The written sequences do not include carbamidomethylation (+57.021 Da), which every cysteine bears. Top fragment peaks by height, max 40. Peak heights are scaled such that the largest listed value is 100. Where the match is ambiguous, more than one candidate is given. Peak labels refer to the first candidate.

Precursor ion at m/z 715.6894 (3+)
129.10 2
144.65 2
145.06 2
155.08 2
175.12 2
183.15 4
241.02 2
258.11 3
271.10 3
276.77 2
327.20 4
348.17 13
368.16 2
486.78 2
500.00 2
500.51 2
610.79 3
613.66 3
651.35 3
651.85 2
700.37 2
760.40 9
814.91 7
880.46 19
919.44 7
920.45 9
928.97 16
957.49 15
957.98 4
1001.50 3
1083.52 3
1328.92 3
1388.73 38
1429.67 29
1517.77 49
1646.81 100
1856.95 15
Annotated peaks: y_1 +R (175.12), y_7 (700.37), y_13^2 (651.35), y_14 +S (1388.73), y_15 +E (1517.77), y_16 +E (1646.81), y_17^2 +I (880.46), y_18 +P (1856.95), y_18^2 (928.97), y_19^2 +G (957.49), b_2 +SG (145.06), y_16-H2O^2 (814.91), b_4-H2O (271.10), b_5-H2O (368.16), int. GP (155.08)
Rank 1: SGSGPIEESSATVSRPNSGGLR (highly likely, 90%)
PTMs: none; Chemical formula: C86H145N29O35; Error: +0.3 ppm; Matched intensity: 71%; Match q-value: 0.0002

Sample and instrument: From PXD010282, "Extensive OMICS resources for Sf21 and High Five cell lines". Species listed for the study: Spodoptera frugiperda and Trichoplusia ni. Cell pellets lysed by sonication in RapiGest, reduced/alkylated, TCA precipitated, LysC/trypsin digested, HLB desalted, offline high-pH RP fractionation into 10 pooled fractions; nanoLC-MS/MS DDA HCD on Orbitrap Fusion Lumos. The sample: strain: High Five; material: cells; extract: tryptic peptides, high pH reversed-phase prefractionated; method: MaxQuant Andromeda peak list, HCD FTMS. Cleaved with trypsin. Note that fragments of known charge are reported as if singly charged.